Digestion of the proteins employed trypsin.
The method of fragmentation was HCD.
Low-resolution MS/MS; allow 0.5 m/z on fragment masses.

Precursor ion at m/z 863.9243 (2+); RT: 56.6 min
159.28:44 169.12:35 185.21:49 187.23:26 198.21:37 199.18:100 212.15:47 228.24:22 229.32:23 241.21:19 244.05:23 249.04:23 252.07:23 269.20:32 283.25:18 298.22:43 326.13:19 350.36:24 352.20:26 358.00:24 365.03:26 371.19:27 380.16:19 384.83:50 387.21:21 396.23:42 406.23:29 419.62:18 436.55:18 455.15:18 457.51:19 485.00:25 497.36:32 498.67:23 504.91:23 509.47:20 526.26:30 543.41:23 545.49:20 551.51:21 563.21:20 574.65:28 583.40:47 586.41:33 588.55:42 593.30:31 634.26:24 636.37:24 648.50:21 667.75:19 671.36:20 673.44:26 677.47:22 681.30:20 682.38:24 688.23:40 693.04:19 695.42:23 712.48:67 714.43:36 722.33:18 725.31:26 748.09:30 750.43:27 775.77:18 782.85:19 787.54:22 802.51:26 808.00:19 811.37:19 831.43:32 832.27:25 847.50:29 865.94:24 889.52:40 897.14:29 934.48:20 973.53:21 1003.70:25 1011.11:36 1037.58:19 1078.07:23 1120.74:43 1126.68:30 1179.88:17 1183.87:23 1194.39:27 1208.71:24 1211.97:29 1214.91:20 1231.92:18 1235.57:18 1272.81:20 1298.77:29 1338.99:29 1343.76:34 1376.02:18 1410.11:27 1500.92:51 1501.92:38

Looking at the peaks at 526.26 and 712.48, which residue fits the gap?
The residue mass of tryptophan (W) is 186.08, which matches the gap of 186.22.

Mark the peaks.
mz,ion
455.15,y4
526.26,y5 +A
712.48,y6 +W
811.37,y7 +V
1126.68,y10 +GEE
1500.92,y14
787.54,b8
1272.81,b12
187.23,y2-NH3
695.42,y6-NH3
583.40,b6-H2O
199.18,a2
159.28,imm(W)
1501.92,y14+i

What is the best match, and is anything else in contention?
1. LIGTSEGEEVWAHNGK (0.99)

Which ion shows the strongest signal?
At m/z 199.18: a2, corresponding to the first 2 residues (LI), charge 1+, minus CO.

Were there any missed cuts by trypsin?
Missed cleavages: none.

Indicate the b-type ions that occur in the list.
b8 and b12.

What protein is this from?
DNA topoisomerase 1 (topA, Q9RUL0), residues 781 to 796.